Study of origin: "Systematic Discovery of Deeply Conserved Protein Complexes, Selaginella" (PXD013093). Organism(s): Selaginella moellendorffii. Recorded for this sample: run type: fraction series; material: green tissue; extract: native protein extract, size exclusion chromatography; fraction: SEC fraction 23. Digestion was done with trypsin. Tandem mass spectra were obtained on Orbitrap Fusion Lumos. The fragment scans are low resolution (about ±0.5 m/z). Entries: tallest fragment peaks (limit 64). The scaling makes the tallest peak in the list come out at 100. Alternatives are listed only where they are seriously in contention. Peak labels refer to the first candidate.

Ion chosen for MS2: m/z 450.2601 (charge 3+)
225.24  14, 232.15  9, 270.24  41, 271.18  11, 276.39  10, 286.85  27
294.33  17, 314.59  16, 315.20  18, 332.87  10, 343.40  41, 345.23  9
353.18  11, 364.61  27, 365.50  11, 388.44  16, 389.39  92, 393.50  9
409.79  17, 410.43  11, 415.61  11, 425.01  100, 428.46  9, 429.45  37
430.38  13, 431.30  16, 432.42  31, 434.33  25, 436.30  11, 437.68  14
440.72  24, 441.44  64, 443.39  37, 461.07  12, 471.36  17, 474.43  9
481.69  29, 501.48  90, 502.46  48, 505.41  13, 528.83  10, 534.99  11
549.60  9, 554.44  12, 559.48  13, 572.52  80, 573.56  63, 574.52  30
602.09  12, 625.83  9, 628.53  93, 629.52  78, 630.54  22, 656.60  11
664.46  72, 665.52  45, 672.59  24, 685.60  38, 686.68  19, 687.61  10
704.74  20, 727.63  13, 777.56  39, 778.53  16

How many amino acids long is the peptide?
Its length is 11 residues.

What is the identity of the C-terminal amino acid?
Residue: lysine (K).

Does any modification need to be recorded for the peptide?
No, nothing to report.

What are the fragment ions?
388.44 y3 +QLK; 501.48 y4 +L; 572.52 y5 +A; 286.85 y5++; 685.60 y6 +L; 343.40 y6++; 664.46 b5; 332.87 b5++; 777.56 b6 +L; 389.39 b6++; 602.09 b10++; 425.01 y7++ or b7++; 481.69 y8++ or b8++; 686.68 y6 13C; 778.53 b6 13C

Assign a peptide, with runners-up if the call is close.
HYSLYLALQLK - good, 90%

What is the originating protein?
indole-3-pyruvate monooxygenase (SELMODRAFT_422043, D8SH60), residues 581 to 591 (shared; other genes: 3).

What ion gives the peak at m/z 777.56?
That's b6 at m/z 777.56, in other words the first 6 residues (HYSLYL), charge 1+.

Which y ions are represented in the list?
y3, y4, y5 and y6.